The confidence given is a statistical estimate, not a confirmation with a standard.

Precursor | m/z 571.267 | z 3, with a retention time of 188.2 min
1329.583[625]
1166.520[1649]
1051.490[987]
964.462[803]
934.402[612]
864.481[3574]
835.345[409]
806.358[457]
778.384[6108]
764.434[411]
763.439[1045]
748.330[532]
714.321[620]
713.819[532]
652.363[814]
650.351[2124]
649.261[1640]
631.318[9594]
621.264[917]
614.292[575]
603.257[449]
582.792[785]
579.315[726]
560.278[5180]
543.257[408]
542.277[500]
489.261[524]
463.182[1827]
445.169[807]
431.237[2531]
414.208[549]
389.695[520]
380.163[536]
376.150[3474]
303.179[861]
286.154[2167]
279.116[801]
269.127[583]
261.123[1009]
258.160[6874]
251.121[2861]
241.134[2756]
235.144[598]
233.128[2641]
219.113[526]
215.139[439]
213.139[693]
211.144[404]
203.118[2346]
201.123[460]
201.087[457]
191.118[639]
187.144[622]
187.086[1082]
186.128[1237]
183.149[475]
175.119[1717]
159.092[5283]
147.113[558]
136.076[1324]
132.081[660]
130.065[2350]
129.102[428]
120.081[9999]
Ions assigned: 175.119 -> y1; 303.179 -> y2; 431.237 -> y3; 560.278 -> y4; 631.318 -> y5; 778.384 -> y6; 389.695 -> y6²⁺; 964.462 -> y7; 1051.490 -> y8; 1166.520 -> y9; 1329.583 -> y10; 713.819 -> y11²⁺; 286.154 -> b2; 748.330 -> b6; 934.402 -> b7; 414.208 -> y3-NH3; 543.257 -> y4-NH3; 614.292 -> y5-NH3; 258.160 -> a2; 191.118 -> internal FA-CO; 201.087 -> internal AE; 219.113 -> internal FA; 233.128 -> internal PY-CO; 261.123 -> internal PY; 376.150 -> internal PYD; 463.182 -> internal PYDS; 649.261 -> internal PYDSW; 120.081 -> imm(F); 136.076 -> imm(Y); 159.092 -> imm(W); 714.321 -> y11²⁺ iso1
Best match: WVPYDSWFAEQQR
P(correct): 0.99
Modifications: none | Elemental formula: C81H106N20O22 | Share of listed intensity explained: 68% | Order taken from the database: W1-V2

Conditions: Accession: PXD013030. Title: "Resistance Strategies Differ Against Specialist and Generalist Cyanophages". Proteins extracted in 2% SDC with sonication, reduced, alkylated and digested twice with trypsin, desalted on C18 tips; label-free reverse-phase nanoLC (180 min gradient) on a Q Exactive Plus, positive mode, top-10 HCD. The sample: organism: Synechococcus; treatment: uninfected. Proteolysis was carried out with trypsin. The fragmentation method was HCD.